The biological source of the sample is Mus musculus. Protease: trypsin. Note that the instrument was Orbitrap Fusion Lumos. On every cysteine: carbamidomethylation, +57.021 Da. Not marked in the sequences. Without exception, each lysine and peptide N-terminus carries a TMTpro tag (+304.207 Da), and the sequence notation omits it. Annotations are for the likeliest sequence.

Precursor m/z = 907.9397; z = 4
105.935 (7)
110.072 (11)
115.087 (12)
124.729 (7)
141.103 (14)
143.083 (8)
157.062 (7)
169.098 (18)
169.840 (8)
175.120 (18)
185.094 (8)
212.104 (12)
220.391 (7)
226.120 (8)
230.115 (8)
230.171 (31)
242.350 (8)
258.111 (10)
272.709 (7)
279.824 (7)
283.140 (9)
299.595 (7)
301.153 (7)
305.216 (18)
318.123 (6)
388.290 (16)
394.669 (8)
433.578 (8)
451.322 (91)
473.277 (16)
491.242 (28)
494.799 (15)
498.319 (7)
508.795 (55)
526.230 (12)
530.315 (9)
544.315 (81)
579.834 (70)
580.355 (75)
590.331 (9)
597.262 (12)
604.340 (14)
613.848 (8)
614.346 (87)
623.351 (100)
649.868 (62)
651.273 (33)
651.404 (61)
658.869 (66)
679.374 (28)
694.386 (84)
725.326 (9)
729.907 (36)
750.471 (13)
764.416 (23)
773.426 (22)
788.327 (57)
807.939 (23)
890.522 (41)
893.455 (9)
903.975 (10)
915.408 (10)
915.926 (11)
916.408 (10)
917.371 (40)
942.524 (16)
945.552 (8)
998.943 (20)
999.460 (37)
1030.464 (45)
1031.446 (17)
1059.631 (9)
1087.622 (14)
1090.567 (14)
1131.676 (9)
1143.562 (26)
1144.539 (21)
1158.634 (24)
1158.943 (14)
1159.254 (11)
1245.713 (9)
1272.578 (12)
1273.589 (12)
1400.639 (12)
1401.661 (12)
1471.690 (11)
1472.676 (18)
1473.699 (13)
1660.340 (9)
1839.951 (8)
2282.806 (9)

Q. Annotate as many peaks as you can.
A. 175.120 y1 +R, 491.242 y4 +GVC, 651.273 y5 +C, 788.327 y6 +H, 394.669 y6++, 917.371 y7 +E, 1030.464 y8 +L, 1143.562 y9 +L, 1272.578 y10 +E, 1400.639 y11 +Q, 1471.690 y12 +A, 998.943 y19++, 945.552 b7, 473.277 b7++, 508.795 b8++ +A, 1087.622 b9 +A, 544.315 b9++, 579.834 b10++ +A, 623.351 b11++ +S, 658.869 b12++ +A, 694.386 b13++ +A, 729.907 b14++ +A, 773.426 b15++ +S, 318.123 y2-NH3, 614.346 b11-H2O++, 649.868 b12-H2O++, 764.416 b15-H2O++, 807.939 b16-H2O++, 1839.951 b19-H2O, 1059.631 a9, 115.087 internal AA-CO, 141.103 internal PA-CO, 143.083 internal AA, 169.098 internal PA, 185.094 internal SP, 212.104 internal AAS-H2O, 226.120 internal PAG, 230.115 internal AAS, 258.111 internal QE, 283.140 internal PAGG, 301.153 internal SAAA, 110.072 H immonium, 305.216 cleaved tag, 1273.589 y10 M+1

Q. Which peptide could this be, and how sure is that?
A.
  RPAASSAAAASAAASSPAGGGGEAQELLEHCGVCR [90%]

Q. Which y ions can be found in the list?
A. y1, y4, y5, y6, y7, y8, y9, y10, y11, y12 and y19.

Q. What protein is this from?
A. Transcription intermediary factor 1-beta (Trim28, Q62318), residues 36 to 70.

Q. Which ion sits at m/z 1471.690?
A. The peak at m/z 1471.690 comes from y12, that is, the last 12 residues (AQELLEHCGVCR), charge 1+.